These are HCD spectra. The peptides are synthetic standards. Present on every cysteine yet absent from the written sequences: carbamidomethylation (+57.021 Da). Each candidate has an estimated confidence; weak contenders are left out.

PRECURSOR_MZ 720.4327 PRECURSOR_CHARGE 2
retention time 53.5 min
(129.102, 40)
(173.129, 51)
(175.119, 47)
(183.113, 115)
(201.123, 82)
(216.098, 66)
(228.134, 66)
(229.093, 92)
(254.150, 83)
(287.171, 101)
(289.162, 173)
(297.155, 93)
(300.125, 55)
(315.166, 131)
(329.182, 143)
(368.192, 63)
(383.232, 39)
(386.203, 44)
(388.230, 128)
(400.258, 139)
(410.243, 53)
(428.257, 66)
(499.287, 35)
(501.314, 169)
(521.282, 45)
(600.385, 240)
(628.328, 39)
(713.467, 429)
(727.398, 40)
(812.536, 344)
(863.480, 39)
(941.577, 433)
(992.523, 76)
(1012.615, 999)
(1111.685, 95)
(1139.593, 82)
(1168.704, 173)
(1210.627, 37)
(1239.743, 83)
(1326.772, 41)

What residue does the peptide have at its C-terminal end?
Arginine (R)

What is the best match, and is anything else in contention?
LSAGVAEVIVLVGGR 99%

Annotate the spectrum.
y1 (175.119); y3 (289.162); y4 (388.230); y5 (501.314); y6 (600.385); y7 (713.467); y8 (812.536); y9 (941.577); y10 (1012.615); y11 (1111.685); y12 (1168.704); y13 (1239.743); y14 (1326.772); b2 (201.123); b4 (329.182); b6 (499.287); b7 (628.328); b8 (727.398); b2-H2O (183.113); b3-H2O (254.150); b5-H2O (410.243); a2 (173.129); int(SAG) (216.098); int(AGV) (228.134); int(SAGV) (315.166)

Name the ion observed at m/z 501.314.
At m/z 501.314 the ion is y5, which denotes the last 5 residues (LVGGR), charge 1+.